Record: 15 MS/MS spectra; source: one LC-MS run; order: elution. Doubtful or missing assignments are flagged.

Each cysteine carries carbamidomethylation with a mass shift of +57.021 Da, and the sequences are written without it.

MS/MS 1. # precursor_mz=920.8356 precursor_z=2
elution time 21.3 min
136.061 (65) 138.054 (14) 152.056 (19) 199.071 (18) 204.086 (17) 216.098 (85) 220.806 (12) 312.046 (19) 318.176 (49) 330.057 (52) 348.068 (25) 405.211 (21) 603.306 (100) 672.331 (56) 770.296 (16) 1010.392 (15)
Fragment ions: 199.07 -> b2-NH3; 216.10 -> b2; 318.18 -> y4; 405.21 -> y5; 603.31 -> y7; 672.33 -> y8-H3PO4; 770.30 -> y8
Peptide: SQS[+79.9663]SDTEQQS[+79.9663]PTSGGGK
Confidence: 0.40
Alternative assignments: SQSS[+79.9663]DTEQQS[+79.9663]PTSGGGK (0.30); SQSSDT[+79.9663]EQQS[+79.9663]PTSGGGK (0.20)
The doubt is over which residue is modified.

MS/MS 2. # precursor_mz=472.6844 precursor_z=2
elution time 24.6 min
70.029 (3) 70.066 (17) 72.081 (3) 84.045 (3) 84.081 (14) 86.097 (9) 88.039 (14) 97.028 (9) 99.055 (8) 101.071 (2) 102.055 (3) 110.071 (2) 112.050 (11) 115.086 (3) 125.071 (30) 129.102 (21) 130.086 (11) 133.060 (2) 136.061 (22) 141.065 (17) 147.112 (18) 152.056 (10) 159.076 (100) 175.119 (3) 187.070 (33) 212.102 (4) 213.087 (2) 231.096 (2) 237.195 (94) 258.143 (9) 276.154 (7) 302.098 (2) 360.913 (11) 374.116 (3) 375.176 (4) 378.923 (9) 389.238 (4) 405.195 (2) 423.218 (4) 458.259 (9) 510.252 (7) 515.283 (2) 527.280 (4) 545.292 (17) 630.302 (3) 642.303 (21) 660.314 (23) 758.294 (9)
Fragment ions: 84.05 -> immonium E-H2O; 84.08 -> immonium K-NH3; 86.10 -> immonium L/I; 88.04 -> a1; 102.06 -> immonium E; 129.10 -> y1-H2O; 130.09 -> y1-NH3; 147.11 -> y1; 159.08 -> a2; 187.07 -> b2; 258.14 -> y2-H2O; 276.15 -> y2; 302.10 -> b3; 389.24 -> y3; 458.26 -> y4-H3PO4; 545.29 -> y5-H3PO4; 660.31 -> y6-H3PO4; 758.29 -> y6
Peptide: DADSS[+79.9663]IEK
Confidence: 0.85
Alternative assignments: DADS[+79.9663]SIEK (0.15)
The doubt is over which residue is modified.
Elemental formula: C34H58N9O20P
Theoretical neutral mass: 943.3536 Da
Share of listed intensity explained: 49%

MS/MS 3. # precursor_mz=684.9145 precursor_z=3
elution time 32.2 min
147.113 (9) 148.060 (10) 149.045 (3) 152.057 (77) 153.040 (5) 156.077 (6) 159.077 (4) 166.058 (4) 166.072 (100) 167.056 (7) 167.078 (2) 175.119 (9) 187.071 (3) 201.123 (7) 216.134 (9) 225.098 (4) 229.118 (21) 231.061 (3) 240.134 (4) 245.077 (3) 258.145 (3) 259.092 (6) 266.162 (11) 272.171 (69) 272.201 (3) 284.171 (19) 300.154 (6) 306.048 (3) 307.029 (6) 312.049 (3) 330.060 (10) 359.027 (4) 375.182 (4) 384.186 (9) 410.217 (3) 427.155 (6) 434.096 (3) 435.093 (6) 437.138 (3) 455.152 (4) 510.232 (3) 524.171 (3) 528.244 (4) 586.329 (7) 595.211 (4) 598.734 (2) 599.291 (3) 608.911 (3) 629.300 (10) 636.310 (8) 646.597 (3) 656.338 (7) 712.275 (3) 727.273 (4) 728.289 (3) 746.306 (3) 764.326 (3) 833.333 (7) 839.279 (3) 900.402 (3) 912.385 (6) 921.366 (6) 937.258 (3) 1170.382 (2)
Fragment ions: 147.11 -> y1; 231.06 -> b2; 266.16 -> y2-H2O; 284.17 -> y2; 384.19 -> y6-H2O(2+); 427.16 -> a4; 437.14 -> b4-H2O; 455.15 -> b4; 510.23 -> y4-H2O; 524.17 -> b5-H3PO4; 528.24 -> y4; 595.21 -> b6-H3PO4; 656.34 -> y5; 839.28 -> b8-H3PO4; 900.40 -> y7; 937.26 -> b8; 1170.38 -> b11-H3PO4
Peptide: DDSHS[+79.9663]AEDSEDEKEDHK
Confidence: 0.75
Alternative assignments: DDS[+79.9663]HSAEDSEDEKEDHK (0.10); another sequence or form (0.15)
The doubt is over which residue is modified.

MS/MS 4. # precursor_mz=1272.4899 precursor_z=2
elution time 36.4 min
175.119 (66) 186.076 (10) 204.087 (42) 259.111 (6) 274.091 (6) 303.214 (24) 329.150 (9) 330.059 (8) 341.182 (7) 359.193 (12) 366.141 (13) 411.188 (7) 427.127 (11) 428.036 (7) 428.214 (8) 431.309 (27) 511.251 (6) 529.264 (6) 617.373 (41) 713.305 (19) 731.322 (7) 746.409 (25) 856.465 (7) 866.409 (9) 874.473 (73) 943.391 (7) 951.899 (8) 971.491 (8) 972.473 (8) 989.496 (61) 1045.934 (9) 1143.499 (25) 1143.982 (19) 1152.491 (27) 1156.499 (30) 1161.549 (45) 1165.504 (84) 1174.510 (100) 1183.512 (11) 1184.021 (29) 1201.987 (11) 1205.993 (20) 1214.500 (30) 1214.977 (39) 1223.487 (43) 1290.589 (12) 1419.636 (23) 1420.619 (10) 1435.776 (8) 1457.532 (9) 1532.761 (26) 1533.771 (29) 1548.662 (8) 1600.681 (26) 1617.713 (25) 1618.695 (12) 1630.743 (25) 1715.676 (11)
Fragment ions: 175.12 -> y1; 303.21 -> y2; 341.18 -> b4-H2O; 359.19 -> b4; 428.21 -> b5-H3PO4; 431.31 -> y3; 529.26 -> b6-H3PO4; 617.37 -> y5; 731.32 -> b8-H3PO4; 746.41 -> y6; 856.47 -> y7-H2O; 874.47 -> y7; 971.49 -> y8-H2O; 972.47 -> y8-NH3; 989.50 -> y8; 1161.55 -> y10; 1223.49 -> precursor-H3PO4(2+); 1290.59 -> y11; 1419.64 -> y12; 1617.71 -> y14-H3PO4; 1715.68 -> y14
Peptide: TGVTS[+79.9663]TSDS[+79.9663]EEEGDDQEGEKKR
Confidence: 0.40
Alternative assignments: TGVTSTS[+79.9663]DS[+79.9663]EEEGDDQEGEKKR (0.25); TGVTST[+79.9663]SDS[+79.9663]EEEGDDQEGEKKR (0.25)
The doubt is over which residue is modified.

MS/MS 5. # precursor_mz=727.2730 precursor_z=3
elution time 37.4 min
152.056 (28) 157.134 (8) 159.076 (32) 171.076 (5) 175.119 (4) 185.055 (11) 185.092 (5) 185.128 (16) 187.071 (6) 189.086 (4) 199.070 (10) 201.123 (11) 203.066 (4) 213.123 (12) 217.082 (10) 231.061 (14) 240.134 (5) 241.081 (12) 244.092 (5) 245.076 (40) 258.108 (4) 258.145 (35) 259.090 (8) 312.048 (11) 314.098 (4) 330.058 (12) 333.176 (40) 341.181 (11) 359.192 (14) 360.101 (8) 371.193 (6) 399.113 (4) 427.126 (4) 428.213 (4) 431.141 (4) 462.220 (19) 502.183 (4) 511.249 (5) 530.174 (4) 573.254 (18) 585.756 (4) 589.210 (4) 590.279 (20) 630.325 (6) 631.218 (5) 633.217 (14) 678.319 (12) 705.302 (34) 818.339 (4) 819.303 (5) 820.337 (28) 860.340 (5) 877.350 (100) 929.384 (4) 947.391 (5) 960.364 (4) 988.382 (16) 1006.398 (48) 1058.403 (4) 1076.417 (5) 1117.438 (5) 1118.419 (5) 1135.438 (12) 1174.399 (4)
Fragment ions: 159.08 -> b2; 171.08 -> TS-H2O internal; 185.06 -> DS-H2O internal; 187.07 -> EG internal; 189.09 -> TS internal; 199.07 -> SE-H2O internal; 201.12 -> VT internal; 203.07 -> DS internal; 217.08 -> SE internal; 231.06 -> DD internal; 240.13 -> b3-H2O; 241.08 -> EE-H2O internal; 244.09 -> DQ internal; 258.11 -> QE internal; 258.15 -> b3; 259.09 -> EE internal; 333.18 -> y3; 341.18 -> b4-H2O; 359.19 -> b4; 428.21 -> b5-H2O; 431.14 -> EEGD internal; 462.22 -> y4; 573.25 -> y5-NH3; 590.28 -> y5; 705.30 -> y6; 820.34 -> y7; 877.35 -> y8; 947.39 -> b10-H3PO4; 988.38 -> y9-H2O; 1006.40 -> y9; 1117.44 -> y10-H2O; 1118.42 -> y10-NH3; 1135.44 -> y10; 1174.40 -> b11
Peptide: TGVTSTS[+79.9663]DSEEEGDDQEGEK
Confidence: 0.45
Alternative assignments: TGVTSTSDS[+79.9663]EEEGDDQEGEK (0.25); TGVTS[+79.9663]TSDSEEEGDDQEGEK (0.15); TGVTST[+79.9663]SDSEEEGDDQEGEK (0.15)
The doubt is over which residue is modified.

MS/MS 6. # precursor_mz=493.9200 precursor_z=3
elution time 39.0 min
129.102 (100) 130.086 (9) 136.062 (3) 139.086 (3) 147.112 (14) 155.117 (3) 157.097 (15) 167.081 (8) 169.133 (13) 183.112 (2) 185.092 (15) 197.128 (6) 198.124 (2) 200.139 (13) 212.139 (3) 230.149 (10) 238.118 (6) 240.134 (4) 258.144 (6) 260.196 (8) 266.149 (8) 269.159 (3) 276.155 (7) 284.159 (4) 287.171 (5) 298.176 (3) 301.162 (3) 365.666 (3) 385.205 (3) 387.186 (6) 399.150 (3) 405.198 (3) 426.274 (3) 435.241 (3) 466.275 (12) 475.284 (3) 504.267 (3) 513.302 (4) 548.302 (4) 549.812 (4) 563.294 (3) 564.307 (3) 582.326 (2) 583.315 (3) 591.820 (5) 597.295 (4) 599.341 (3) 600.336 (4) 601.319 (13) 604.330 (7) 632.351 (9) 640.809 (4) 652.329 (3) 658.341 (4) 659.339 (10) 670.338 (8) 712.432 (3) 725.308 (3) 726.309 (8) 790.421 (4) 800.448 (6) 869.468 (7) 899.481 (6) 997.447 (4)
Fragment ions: 129.10 -> y1-H2O; 130.09 -> y1-NH3; 147.11 -> y1; 183.11 -> b2-NH3; 200.14 -> b2; 258.14 -> y2-H2O; 269.16 -> b3-H2O; 276.16 -> y2; 284.16 -> b6-NH3(2+); 287.17 -> b3; 298.18 -> PVT internal; 301.16 -> y5(2+); 385.21 -> SPVT internal; 387.19 -> y3-H2O; 405.20 -> y3; 504.27 -> y4; 548.30 -> y10-H3PO4(2+); 591.82 -> y11-H3PO4(2+); 597.30 -> y10(2+); 601.32 -> y5; 640.81 -> y11(2+); 670.34 -> y6-H3PO4; 712.43 -> b7; 899.48 -> y8-H3PO4; 997.45 -> y8
Peptide: AKSPVTKS[+79.9663]PVEEK
Confidence: 0.90
Elemental formula: C61H107N16O24P
Theoretical neutral mass: 1478.7382 Da
Share of listed intensity explained: 52%

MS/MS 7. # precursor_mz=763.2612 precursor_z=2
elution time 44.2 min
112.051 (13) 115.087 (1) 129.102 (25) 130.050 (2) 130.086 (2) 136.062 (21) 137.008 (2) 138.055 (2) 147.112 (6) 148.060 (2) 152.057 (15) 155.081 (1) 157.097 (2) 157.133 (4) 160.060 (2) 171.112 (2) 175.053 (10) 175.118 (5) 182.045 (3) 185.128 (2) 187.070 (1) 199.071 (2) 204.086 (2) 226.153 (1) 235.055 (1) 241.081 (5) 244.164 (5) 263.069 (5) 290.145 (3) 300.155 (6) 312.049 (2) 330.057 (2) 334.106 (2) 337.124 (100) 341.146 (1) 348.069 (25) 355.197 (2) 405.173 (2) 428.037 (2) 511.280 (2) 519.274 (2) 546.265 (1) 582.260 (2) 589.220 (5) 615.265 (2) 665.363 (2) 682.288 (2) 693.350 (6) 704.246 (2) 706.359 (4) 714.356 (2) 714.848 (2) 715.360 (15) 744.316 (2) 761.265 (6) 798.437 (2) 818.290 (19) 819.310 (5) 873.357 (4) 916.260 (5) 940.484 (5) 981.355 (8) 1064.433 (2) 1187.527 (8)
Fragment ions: 157.13 -> a2; 185.13 -> b2; 290.15 -> y2; 300.16 -> b3; 405.17 -> y3; 589.22 -> y5-H3PO4; 704.25 -> y6-H3PO4; 761.27 -> y7-H3PO4; 818.29 -> y8-H3PO4; 916.26 -> y8; 981.36 -> y9-H3PO4
Peptide: LADM[+15.9949]YGGDDS[+79.9663]DRD
Confidence: 0.99
Elemental formula: C56H85N16O30PS
Theoretical neutral mass: 1524.5076 Da
Share of listed intensity explained: 15%
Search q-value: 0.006

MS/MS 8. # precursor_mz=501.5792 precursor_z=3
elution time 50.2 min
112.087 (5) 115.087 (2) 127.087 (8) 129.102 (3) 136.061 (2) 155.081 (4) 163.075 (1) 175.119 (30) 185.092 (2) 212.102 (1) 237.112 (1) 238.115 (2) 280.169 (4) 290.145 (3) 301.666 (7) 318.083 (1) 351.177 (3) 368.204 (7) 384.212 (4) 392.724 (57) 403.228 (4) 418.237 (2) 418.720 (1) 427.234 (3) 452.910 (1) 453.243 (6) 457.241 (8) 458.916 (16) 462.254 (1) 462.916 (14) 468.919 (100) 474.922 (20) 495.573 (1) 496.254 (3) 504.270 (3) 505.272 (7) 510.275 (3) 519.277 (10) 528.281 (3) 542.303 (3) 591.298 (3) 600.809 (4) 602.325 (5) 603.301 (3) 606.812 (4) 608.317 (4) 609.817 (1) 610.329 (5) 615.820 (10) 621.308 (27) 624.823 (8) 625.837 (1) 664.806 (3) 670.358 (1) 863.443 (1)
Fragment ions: 112.09 -> immonium R-NH3; 127.09 -> a2; 155.08 -> b2; 175.12 -> y1; 185.09 -> PS internal; 212.10 -> b3; 280.17 -> y4(2+); 290.15 -> y2; 351.18 -> b4-NH3; 368.20 -> b4; 384.21 -> y6-NH3(2+); 392.72 -> y6(2+); 403.23 -> y3; 427.23 -> y7-H3PO4(2+); 468.92 -> precursor-H3PO4(3+); 495.57 -> precursor-H2O(3+); 519.28 -> y9-H3PO4(2+); 542.30 -> y4-NH3; 610.33 -> PQRLD internal; 615.82 -> b12-H3PO4(2+); 621.31 -> b7-H3PO4; 625.84 -> y11-H3PO4(2+); 664.81 -> b12(2+); 670.36 -> y5-NH3
Peptide: GPGRPSS[+79.9663]PQRLDR
Confidence: 0.98
Elemental formula: C58H100N23O22P
Theoretical neutral mass: 1501.7151 Da
Share of listed intensity explained: 67%
Protein's organism: Macaca mulatta

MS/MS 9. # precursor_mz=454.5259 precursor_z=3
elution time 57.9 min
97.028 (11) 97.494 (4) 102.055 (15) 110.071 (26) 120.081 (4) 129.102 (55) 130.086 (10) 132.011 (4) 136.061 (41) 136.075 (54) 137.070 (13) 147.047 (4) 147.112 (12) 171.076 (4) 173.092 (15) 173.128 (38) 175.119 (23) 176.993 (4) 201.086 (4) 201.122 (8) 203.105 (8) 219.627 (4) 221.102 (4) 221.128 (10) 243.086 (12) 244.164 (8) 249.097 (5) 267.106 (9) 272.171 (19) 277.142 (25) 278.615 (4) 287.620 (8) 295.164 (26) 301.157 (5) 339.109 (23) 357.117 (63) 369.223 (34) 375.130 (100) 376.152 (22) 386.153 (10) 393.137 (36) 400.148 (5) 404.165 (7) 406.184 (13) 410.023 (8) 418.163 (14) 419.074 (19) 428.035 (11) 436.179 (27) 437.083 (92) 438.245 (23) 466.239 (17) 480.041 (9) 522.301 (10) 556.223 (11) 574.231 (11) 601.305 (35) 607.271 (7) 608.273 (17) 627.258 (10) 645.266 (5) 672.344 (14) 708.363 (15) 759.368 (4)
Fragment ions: 102.06 -> a1; 110.07 -> immonium H; 136.08 -> immonium Y; 175.12 -> y1; 219.63 -> y4-H3PO4(2+); 249.10 -> b2-H2O; 267.11 -> b2; 272.17 -> y2; 287.62 -> b5-H2O(2+); 301.16 -> y5-H3PO4(2+); 369.22 -> y3; 386.15 -> b3-H2O; 404.17 -> b3; 438.25 -> y4-H3PO4; 574.23 -> b5-H2O; 601.31 -> y5-H3PO4; 645.27 -> b6-H2O; 672.34 -> y6-H3PO4; 759.37 -> y7-H3PO4
Peptide: EHHTSAYS[+79.9663]PPR
Confidence: 0.99
Elemental formula: C55H81N18O21P
Theoretical neutral mass: 1360.5561 Da
Share of listed intensity explained: 26%
Protein's organism: Macaca mulatta

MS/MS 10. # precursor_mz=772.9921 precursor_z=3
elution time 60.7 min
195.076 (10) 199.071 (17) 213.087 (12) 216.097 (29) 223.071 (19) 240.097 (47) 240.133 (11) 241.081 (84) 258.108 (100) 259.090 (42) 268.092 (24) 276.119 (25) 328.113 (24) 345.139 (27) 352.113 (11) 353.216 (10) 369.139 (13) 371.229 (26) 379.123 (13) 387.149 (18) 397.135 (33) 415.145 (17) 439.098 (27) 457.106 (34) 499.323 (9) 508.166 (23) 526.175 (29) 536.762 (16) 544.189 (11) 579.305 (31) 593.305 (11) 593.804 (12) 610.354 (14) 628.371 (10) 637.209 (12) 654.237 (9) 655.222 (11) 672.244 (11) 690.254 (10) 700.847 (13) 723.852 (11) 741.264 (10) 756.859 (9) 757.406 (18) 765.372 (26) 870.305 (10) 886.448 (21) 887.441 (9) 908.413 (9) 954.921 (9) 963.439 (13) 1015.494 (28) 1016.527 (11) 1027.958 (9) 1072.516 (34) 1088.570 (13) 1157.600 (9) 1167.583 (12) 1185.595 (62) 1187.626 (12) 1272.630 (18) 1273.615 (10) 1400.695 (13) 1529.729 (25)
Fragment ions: 216.10 -> SQ internal; 258.11 -> y2-H2O; 259.09 -> y2-NH3; 276.12 -> y2; 345.14 -> SQE internal; 353.22 -> b3-H2O; 371.23 -> b3; 387.15 -> y3-H2O; 499.32 -> b4; 536.76 -> b9(2+); 593.31 -> b10(2+); 593.80 -> b10(2+)+i; 610.35 -> b5-H2O; 628.37 -> b5; 690.25 -> y6-H3PO4; 700.85 -> b12(2+); 756.86 -> b13-NH3(2+); 757.41 -> b6; 765.37 -> b13(2+); 886.45 -> b7; 1015.49 -> b8; 1072.52 -> b9; 1157.60 -> a10; 1167.58 -> b10-H2O; 1185.60 -> b10; 1272.63 -> b11; 1400.70 -> b12; 1529.73 -> b13
Peptide: KLEKEEEEGISQESS[+79.9663]EEEQ
Confidence: 0.50
Alternative assignments: KLEKEEEEGISQES[+79.9663]SEEEQ (0.45)
The doubt is over which residue is modified.

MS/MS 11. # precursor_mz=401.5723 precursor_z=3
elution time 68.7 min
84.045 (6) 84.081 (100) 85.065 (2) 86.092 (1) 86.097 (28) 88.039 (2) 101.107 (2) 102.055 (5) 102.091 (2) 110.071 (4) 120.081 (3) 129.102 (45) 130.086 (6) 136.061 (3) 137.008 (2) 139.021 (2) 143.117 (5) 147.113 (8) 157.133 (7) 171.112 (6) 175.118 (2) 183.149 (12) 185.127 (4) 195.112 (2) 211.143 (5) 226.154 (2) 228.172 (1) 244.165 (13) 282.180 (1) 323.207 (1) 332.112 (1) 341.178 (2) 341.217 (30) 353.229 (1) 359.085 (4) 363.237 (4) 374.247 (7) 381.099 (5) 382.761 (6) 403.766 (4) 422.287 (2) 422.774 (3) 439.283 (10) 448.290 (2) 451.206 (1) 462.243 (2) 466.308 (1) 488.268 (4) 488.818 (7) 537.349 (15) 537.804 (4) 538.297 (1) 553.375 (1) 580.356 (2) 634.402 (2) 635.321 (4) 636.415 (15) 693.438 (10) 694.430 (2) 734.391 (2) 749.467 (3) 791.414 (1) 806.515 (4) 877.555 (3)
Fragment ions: 84.08 -> immonium K-NH3; 86.10 -> immonium L/I; 101.11 -> a1; 129.10 -> y1-H2O; 130.09 -> y1-NH3; 147.11 -> y1; 171.11 -> y3(2+); 211.14 -> b2-NH3; 226.15 -> y2-H2O; 228.17 -> b2; 244.17 -> y2; 282.18 -> b3-NH3; 323.21 -> y3-H2O; 341.22 -> y3; 382.76 -> b7-H3PO4(2+); 403.77 -> y7-H3PO4(2+); 439.28 -> y8-H3PO4(2+); 451.21 -> IRT[+79.9663] internal; 488.27 -> y8(2+); 488.82 -> y9-H3PO4(2+); 537.80 -> y9(2+); 580.36 -> y5-H3PO4; 693.44 -> y6-H3PO4; 791.41 -> y6; 806.52 -> y7-H3PO4; 877.56 -> y8-H3PO4
Peptide: KVAIIRT[+79.9663]PPK
Confidence: 0.99
Elemental formula: C52H96N15O15P
Theoretical neutral mass: 1201.6948 Da
Share of listed intensity explained: 69%
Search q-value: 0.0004

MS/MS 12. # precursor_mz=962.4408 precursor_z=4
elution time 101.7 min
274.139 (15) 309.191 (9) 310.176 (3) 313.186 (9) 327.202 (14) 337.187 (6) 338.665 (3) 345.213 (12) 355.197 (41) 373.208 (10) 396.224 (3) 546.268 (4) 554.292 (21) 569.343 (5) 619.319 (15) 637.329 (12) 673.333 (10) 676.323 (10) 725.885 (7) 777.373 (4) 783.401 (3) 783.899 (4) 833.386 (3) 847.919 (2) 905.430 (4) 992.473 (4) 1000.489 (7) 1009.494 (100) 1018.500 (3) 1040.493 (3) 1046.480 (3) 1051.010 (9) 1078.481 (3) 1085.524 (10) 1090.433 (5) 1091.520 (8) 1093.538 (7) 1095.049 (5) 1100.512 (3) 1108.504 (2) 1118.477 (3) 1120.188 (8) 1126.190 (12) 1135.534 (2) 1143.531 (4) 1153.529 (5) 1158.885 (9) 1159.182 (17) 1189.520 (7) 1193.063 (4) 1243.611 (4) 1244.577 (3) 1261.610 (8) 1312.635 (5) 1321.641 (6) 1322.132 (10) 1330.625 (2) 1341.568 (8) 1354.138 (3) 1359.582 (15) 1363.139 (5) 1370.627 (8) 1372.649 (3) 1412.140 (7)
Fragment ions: 274.14 -> b3; 313.19 -> PSK internal; 338.67 -> y6(2+); 345.21 -> a4; 355.20 -> b4-H2O; 373.21 -> b4; 554.29 -> PGSPSK internal; 673.33 -> y17(3+); 676.32 -> y6; 725.89 -> y12(2+); 777.37 -> y7; 783.40 -> y13(2+); 783.90 -> y13(2+)+i; 847.92 -> y14(2+); 905.43 -> y8; 1009.49 -> y17(2+); 1051.01 -> y18-H3PO4(2+); 1078.48 -> y27(3+); 1193.06 -> y20(2+); 1321.64 -> y23-H3PO4(2+); 1322.13 -> y23-H3PO4(2+)+i; 1370.63 -> y23(2+); 1412.14 -> y24-H3PO4(2+)
Peptide: ATTVPGSPSKT[+79.9663]PEEVST[+79.9663]PPEEDRLYLQTPTSSER
Confidence: 0.50
Alternative assignments: ATTVPGS[+79.9663]PSKTPEEVST[+79.9663]PPEEDRLYLQTPTSSER (0.30); ATTVPGSPS[+79.9663]KTPEEVST[+79.9663]PPEEDRLYLQTPTSSER (0.05); another sequence or form (0.15)
The doubt is over which residue is modified.

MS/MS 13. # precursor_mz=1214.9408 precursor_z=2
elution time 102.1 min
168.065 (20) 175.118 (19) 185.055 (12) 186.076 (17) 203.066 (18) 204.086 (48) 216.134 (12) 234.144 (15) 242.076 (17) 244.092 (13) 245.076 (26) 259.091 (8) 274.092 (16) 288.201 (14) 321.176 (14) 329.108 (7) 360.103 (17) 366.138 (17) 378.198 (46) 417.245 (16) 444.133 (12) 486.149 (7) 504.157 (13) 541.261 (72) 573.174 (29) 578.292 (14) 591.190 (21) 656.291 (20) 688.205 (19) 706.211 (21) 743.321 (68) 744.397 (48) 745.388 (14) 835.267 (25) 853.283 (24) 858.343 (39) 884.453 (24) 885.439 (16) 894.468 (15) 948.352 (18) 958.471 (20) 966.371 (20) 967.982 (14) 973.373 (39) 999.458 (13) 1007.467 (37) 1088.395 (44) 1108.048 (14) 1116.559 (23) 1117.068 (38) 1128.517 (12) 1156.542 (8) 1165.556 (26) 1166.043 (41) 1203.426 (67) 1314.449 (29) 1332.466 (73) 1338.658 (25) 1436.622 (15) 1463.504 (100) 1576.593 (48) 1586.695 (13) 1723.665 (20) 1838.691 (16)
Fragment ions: 185.06 -> b2-H2O; 203.07 -> b2; 216.13 -> y2-H2O; 234.14 -> y2; 242.08 -> b3-H2O; 245.08 -> DE internal; 321.18 -> y3; 329.11 -> b4-H2O; 360.10 -> DED internal; 378.20 -> y4; 444.13 -> b5-H2O; 541.26 -> y5; 573.17 -> b6-H2O; 591.19 -> b6; 656.29 -> y6; 688.21 -> b7-H2O; 706.21 -> b7; 743.32 -> y7; 835.27 -> b8-H2O; 853.28 -> b8; 858.34 -> y8; 948.35 -> b9-H2O; 966.37 -> b9; 973.37 -> y9; 1088.40 -> y10; 1203.43 -> y11; 1314.45 -> y12-H2O; 1332.47 -> y12; 1463.50 -> y13; 1576.59 -> y14; 1723.67 -> y15; 1838.69 -> y16
Peptide: DSGSDEDFLMEDDDDSDYGSSK
Confidence: 0.99
Elemental formula: C96H137N23O49S
Theoretical neutral mass: 2427.8656 Da
Share of listed intensity explained: 61%
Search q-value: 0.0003

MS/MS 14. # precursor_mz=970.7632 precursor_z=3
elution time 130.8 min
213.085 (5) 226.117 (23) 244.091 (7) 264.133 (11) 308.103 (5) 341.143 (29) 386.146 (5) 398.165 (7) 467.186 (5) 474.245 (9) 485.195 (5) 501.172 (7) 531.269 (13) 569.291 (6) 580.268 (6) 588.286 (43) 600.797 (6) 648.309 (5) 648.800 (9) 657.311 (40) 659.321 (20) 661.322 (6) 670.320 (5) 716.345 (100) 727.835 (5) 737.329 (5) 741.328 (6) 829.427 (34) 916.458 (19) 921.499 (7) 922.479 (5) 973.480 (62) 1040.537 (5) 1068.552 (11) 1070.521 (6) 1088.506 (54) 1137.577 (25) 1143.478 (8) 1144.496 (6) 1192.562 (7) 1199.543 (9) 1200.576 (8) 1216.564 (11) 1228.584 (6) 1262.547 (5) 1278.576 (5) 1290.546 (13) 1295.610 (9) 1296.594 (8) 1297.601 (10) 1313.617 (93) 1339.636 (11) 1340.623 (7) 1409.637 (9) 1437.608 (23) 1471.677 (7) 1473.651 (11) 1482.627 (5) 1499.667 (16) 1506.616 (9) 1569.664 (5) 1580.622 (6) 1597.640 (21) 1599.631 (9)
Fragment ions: 226.12 -> PQ internal; 244.09 -> QD internal; 308.10 -> FC internal; 341.14 -> PQD internal; 386.15 -> CPQ internal; 398.17 -> PQDG internal; 474.25 -> y4; 485.20 -> PQDGS internal; 501.17 -> CPQD internal; 531.27 -> y5; 588.29 -> y6; 648.31 -> y14-H2O(2+); 648.80 -> y14-NH3(2+); 657.31 -> y14(2+); 659.32 -> y7; 670.32 -> b13-H3PO4(2+); 716.35 -> y8; 737.33 -> y15(2+); 829.43 -> y9; 916.46 -> y10; 973.48 -> y11; 1088.51 -> y12; 1143.48 -> b11; 1192.56 -> b12-H3PO4; 1199.54 -> y13-NH3; 1216.56 -> y13; 1262.55 -> a12; 1290.55 -> b12; 1295.61 -> y14-H2O; 1296.59 -> y14-NH3; 1297.60 -> y14-NH3+i; 1313.62 -> y14; 1339.64 -> b13-H3PO4; 1437.61 -> b13; 1473.65 -> y15; 1499.67 -> b14-H3PO4; 1580.62 -> b14-NH3; 1597.64 -> b14
Peptide: DSS[+79.9663]PPGPRPTAFFCPQDGSLGAGGPAMR
Confidence: 0.60
Alternative assignments: DS[+79.9663]SPPGPRPTAFFCPQDGSLGAGGPAMR (0.25); DSSPPGPRPT[+79.9663]AFFCPQDGSLGAGGPAMR (0.15)
The doubt is over which residue is modified.
Protein's organism: Macaca mulatta

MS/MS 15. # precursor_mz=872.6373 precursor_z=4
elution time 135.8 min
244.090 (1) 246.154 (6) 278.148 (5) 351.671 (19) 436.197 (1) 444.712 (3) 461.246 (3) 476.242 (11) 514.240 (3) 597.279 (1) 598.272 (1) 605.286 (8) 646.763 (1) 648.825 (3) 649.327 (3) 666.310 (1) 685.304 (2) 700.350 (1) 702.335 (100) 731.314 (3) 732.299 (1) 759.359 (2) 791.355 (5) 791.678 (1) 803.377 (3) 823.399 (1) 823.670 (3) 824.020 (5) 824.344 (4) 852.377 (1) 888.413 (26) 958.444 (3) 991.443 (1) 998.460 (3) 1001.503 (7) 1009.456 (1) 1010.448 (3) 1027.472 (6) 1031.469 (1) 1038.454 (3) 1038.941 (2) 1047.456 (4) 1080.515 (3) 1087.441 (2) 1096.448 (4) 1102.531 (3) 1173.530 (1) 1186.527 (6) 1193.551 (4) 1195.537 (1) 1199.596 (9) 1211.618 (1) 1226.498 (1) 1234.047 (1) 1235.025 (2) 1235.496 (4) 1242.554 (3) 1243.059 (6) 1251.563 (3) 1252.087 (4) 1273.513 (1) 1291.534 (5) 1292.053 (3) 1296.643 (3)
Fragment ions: 246.15 -> y2; 351.67 -> y6(2+); 436.20 -> y7-NH3(2+); 444.71 -> y7(2+); 476.24 -> y4; 514.24 -> b9-H3PO4(2+); 605.29 -> y5; 648.83 -> y11(2+); 649.33 -> y11(2+)+i; 685.30 -> y6-NH3; 700.35 -> y19(3+); 702.34 -> y6; 759.36 -> b6; 888.41 -> y7; 958.44 -> b8; 1001.50 -> y8; 1027.47 -> b9-H3PO4; 1038.45 -> b27(3+); 1047.46 -> b19-H3PO4(2+); 1087.44 -> b19-H2O(2+); 1096.45 -> b19(2+); 1102.53 -> y9; 1173.53 -> y21-NH3(2+); 1199.60 -> y10; 1235.03 -> b22-H2O(2+); 1235.50 -> b22-NH3(2+); 1251.56 -> b23-H3PO4(2+); 1291.53 -> b11-H3PO4; 1292.05 -> b23-NH3(2+); 1296.64 -> y11
Peptide: ERSEKEAQS[+79.9663]PS[+79.9663]PPHPVSMGPPTLWPETEAR
Confidence: 0.65
Alternative assignments: ERSEKEAQS[+79.9663]PSPPHPVS[+79.9663]MGPPTLWPETEAR (0.20); another sequence or form (0.15)
The doubt is over which residue is modified.
Protein's organism: Macaca mulatta

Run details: Species in the dataset: Macaca mulatta and Rattus norvegicus. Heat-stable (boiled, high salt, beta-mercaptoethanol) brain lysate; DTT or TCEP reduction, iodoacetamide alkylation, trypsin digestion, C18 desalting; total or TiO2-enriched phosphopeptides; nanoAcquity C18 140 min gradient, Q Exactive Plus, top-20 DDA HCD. Sample conditions: material: dorsolateral prefrontal cortex; time: 19.5 years of age; age group: aged, low tau phosphorylation; extract: heat-stable fraction, TiO2 phosphopeptide enrichment. enzyme=trypsin.